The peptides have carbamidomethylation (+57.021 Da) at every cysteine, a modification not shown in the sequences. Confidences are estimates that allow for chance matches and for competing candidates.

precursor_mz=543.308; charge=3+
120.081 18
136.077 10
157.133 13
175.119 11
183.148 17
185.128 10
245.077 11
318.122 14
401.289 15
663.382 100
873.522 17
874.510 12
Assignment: LADEIVNPIFDLIR
Assignment confidence: probable
Modifications: none
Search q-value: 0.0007
Measured neutral mass: 1626.902 Da
Order taken from the database: L1-A2, D3-N7, P8-I9, F10-D11
Annotation:
120.081 18 imm(F)
136.077 10 n/a
157.133 13 a2
175.119 11 y1
183.148 17 n/a
185.128 10 b2
245.077 11 int DE
318.122 14 n/a
401.289 15 y3
663.382 100 y5
873.522 17 y7
874.510 12 n/a

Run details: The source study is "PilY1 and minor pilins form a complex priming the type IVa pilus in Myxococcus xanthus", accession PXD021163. In terms of species, the sample is from Myxococcus xanthus DK 1622. Conditions of this sample: strain: DK1622 derivative. Digestion was done with trypsin. These spectra were measured on Q Exactive.